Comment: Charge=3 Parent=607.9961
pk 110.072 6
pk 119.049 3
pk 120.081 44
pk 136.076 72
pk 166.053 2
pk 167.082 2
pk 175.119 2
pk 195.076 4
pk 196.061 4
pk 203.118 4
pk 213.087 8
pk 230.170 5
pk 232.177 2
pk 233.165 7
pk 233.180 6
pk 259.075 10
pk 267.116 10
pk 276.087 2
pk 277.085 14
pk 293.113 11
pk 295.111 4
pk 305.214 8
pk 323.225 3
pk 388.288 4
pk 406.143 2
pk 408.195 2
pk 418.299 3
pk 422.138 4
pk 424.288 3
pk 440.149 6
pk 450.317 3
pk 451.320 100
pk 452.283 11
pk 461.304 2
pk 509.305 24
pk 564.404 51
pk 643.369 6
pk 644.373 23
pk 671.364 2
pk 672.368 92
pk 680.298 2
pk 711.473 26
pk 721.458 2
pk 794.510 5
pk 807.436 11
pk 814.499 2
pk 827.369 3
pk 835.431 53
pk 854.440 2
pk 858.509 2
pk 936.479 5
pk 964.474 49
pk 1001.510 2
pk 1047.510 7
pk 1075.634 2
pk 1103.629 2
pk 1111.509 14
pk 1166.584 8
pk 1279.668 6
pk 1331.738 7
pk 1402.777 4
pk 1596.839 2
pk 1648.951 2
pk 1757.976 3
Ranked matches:
* [TMTpro]-FGYYEM[Oxidation]FIK[TMTpro] (99%)
Formula: C76[13C]14H130N12[15N]4O21S
Monoisotopic mass: 1820.9668 Da
Precursor mass error: -0.2 ppm
Matched intensity: 84%
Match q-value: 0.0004
Neutral mass: 1820.966 Da
Order taken from the database: none
Fragment matches: 120.081 imm(F); 136.076 imm(Y); 259.075 internal EM[Oxidation]-H2O; 267.116 internal M[Oxidation]F-CO; 277.085 internal EM[Oxidation]; 293.113 internal YE; 295.111 internal M[Oxidation]F; 305.214 whole tag; 408.195 internal M[Oxidation]FI; 422.138 internal YEM[Oxidation]-H2O; 424.288 a1; 440.149 internal YEM[Oxidation]; 451.320 y1; 452.283 b1; 509.305 b2; 564.404 y2; 644.373 a3; 672.368 b3; 711.473 y3; 794.510 y4-CH4SO; 807.436 a4; 835.431 b4; 858.509 y4; 936.479 a5; 964.474 b5; 1047.510 b6-CH4SO; 1111.509 b6

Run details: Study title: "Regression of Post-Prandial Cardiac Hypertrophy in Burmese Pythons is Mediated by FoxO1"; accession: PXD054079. The sample material stems from Python bivittatus. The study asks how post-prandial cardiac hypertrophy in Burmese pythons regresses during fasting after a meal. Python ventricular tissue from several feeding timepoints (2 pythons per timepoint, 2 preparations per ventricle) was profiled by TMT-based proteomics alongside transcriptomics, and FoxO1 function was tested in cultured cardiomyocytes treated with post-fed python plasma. The sample: material: heart ventricle tissue; mixed: pooled feeding timepoints (TMT multiplex). Cleavage enzyme: trypsin. The peptides were measured on Q Exactive HF-X. The software merged each recognised isotope cluster into one peak at charge 1.